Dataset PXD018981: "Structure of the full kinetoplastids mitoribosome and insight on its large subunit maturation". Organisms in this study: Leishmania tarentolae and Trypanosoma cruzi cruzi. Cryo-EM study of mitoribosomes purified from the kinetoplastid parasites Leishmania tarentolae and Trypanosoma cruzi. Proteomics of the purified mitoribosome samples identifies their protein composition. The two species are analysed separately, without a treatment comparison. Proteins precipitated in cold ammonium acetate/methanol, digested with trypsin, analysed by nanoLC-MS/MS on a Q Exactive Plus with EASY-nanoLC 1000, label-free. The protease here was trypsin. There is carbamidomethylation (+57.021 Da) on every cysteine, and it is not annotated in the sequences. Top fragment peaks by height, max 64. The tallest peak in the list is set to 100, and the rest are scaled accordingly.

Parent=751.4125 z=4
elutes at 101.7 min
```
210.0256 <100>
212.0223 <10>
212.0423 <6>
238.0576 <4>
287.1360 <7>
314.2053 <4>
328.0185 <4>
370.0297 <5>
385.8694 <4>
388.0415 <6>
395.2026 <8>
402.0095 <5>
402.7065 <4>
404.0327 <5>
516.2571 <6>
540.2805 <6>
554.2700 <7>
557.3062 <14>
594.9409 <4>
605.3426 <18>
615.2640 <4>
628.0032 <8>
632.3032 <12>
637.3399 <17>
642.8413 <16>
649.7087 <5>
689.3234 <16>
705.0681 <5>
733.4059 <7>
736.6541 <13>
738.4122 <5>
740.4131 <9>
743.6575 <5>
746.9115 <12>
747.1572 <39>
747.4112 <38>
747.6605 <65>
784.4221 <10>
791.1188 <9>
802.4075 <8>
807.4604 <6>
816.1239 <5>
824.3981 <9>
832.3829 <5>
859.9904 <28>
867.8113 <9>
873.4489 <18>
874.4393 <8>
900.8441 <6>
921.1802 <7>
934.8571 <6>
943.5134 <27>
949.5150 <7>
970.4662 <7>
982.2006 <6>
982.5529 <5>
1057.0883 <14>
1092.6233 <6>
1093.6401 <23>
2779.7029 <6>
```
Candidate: RSSTAEGIAPSARPFPQRPLVNLPGVER (prob. 90%)
Monoisotopic mass: 3001.6210 Da; Precursor mass error: -0.0 ppm; Share of listed intensity explained: 53%; Cleavages seen: 10 of 27; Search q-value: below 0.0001; Protein: Ribosomal protein S8 (LtaPh_1808100, A0A640KDX6); Protein positions: 92-119; Species: Leishmania tarentolae; Measured neutral mass: 3001.621 Da; Stretches of unproven order: S2-E6, P10-R13, P14-R18, P19-V21, N22-L23, P24-E27
Annotation:
```
210.0256 <100> n/a
212.0223 <10> n/a
212.0423 <6> n/a
238.0576 <4> n/a
287.1360 <7> y2-NH3
314.2053 <4> n/a
328.0185 <4> n/a
370.0297 <5> n/a
385.8694 <4> n/a
388.0415 <6> n/a
395.2026 <8> n/a
402.0095 <5> n/a
402.7065 <4> n/a
404.0327 <5> n/a
516.2571 <6> n/a
540.2805 <6> y5-NH3
554.2700 <7> n/a
557.3062 <14> y5
594.9409 <4> n/a
605.3426 <18> n/a
615.2640 <4> n/a
628.0032 <8> n/a
632.3032 <12> b6
637.3399 <17> b18+++
642.8413 <16> b13++
649.7087 <5> n/a
689.3234 <16> b7
705.0681 <5> n/a
733.4059 <7> n/a
736.6541 <13> n/a
738.4122 <5> n/a
740.4131 <9> b21+++
743.6575 <5> n/a
746.9115 <12> p-H2O++++
747.1572 <39> p-NH3++++
747.4112 <38> p-NH3++++ isotope
747.6605 <65> p-NH3++++ 2nd isotope
784.4221 <10> n/a
791.1188 <9> y22+++
802.4075 <8> b8
807.4604 <6> n/a
816.1239 <5> b23+++
824.3981 <9> n/a
832.3829 <5> n/a
859.9904 <28> y15++
867.8113 <9> n/a
873.4489 <18> b9
874.4393 <8> n/a
900.8441 <6> n/a
921.1802 <7> n/a
934.8571 <6> n/a
943.5134 <27> b27+++
949.5150 <7> y27+++
970.4662 <7> n/a
982.2006 <6> n/a
982.5529 <5> n/a
1057.0883 <14> y19-NH3++
1092.6233 <6> n/a
1093.6401 <23> y10
2779.7029 <6> n/a
```